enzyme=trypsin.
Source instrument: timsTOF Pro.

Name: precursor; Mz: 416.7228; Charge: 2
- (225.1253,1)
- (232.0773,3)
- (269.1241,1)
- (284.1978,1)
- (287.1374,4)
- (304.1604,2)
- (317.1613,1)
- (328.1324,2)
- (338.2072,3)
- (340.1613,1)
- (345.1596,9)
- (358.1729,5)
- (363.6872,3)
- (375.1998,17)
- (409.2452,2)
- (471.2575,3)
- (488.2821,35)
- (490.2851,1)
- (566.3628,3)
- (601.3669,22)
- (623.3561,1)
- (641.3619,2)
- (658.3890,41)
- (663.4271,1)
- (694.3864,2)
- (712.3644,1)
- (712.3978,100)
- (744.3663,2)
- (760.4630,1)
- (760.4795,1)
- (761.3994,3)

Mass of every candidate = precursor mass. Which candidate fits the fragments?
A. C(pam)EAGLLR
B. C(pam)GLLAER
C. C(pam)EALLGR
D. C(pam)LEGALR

Candidate B: C(pam)GLLAER.

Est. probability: 99%
Fragment matches: 304.1604 y_2, 375.1998 y_3, 488.2821 y_4, 601.3669 y_5, 658.3890 y_6, 232.0773 b_2, 345.1596 b_3, 287.1374 y_2-NH3, 358.1729 y_3-NH3, 471.2575 y_4-NH3, 641.3619 y_6-NH3, 317.1613 a_3, 284.1978 internal-GLL